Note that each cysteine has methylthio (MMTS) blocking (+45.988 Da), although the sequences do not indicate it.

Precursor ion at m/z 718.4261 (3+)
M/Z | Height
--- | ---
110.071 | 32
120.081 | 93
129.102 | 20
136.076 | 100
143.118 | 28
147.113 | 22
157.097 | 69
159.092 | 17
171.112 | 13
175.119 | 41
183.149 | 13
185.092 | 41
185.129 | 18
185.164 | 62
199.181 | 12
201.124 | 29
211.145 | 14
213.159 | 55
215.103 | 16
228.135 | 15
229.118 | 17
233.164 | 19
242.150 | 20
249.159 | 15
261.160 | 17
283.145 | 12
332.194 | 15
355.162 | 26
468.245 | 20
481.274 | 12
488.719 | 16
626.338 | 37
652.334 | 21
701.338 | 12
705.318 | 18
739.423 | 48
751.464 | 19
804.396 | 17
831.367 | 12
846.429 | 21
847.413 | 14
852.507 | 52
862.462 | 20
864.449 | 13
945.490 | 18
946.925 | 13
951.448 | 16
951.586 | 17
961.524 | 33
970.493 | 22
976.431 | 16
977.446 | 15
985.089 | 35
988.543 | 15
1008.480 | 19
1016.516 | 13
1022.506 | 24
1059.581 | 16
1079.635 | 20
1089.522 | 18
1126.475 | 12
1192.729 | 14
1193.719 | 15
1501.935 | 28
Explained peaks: 110.071 -> immonium H, 157.097 -> a2, 175.119 -> y1, 185.092 -> b2, 355.162 -> PEQ internal, 468.245 -> PEQL internal, 626.338 -> y5, 652.334 -> b6, 739.423 -> y6, 751.464 -> y13++, 852.507 -> y7, 862.462 -> b8, 951.586 -> y8, 961.524 -> b9, 985.089 -> y17++, 1079.635 -> y9, 1192.729 -> y10, 1501.935 -> y13
First choice: SPPEQLPIVLQVLLSQVHR
Confidence in the match: confident, 99%
Molecular formula: C98H165N27O27; Monoisotopic mass: 2152.2368 Da; Precursor error: +9.1 ppm; Backbone bonds with an ion: 10 of 18; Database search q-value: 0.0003; Precursor neutral mass: 2152.256 Da

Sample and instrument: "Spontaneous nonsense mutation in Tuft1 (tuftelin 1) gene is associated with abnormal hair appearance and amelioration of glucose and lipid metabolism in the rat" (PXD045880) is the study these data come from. Sampled organism(s): Rattus norvegicus. The study asks how a spontaneous nonsense mutation in the Tuft1 gene, found in the BXH6 recombinant inbred rat strain, affects glucose and lipid metabolism. Liver proteomes of four wild-type and four Tuft1 mutant BXH6 rats were compared by label-free DDA proteomics. The enzyme used for digestion was trypsin. Setup: Orbitrap Exploris 480, HCD.